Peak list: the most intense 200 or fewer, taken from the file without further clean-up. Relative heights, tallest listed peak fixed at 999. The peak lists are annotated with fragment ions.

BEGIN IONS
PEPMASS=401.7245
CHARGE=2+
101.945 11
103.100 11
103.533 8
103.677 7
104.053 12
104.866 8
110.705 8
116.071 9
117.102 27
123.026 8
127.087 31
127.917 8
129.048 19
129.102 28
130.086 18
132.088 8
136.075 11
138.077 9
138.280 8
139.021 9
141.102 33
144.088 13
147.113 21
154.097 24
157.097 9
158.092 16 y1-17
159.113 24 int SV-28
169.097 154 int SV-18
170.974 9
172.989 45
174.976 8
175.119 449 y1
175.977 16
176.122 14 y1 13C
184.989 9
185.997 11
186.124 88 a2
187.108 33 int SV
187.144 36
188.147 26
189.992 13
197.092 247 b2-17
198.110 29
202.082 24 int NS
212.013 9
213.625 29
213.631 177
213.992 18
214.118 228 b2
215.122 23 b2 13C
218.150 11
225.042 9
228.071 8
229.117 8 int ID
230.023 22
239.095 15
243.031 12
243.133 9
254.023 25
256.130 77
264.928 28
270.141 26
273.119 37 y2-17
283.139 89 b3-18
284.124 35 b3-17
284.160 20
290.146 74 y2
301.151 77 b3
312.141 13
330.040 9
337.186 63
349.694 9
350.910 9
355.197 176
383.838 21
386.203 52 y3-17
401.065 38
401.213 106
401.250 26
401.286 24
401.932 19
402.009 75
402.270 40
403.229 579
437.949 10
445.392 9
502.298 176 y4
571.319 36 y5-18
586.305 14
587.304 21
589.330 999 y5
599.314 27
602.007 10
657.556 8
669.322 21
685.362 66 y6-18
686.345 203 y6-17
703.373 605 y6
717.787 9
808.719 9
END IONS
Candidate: VNSVIDR
Match probability: 0.99
Modifications: none
Molecular formula: C33H59N11O12
Precursor mass error: -0.0 ppm
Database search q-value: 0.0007
From protein: Small ribosomal subunit protein uS4 (rpsD, P48939)
Taxon: Synechocystis sp.
Precursor neutral mass: 801.434 Da
Residues the ladder does not order: V4-I5

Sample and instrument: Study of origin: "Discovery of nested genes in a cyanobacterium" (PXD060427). The sample is from Synechocystis sp. PCC 6803. The digest was prepared with trypsin. Spectrometer: Q Exactive HF. Multiply charged fragments may be listed at their singly charged m/z, since the data were charge-deconvoluted.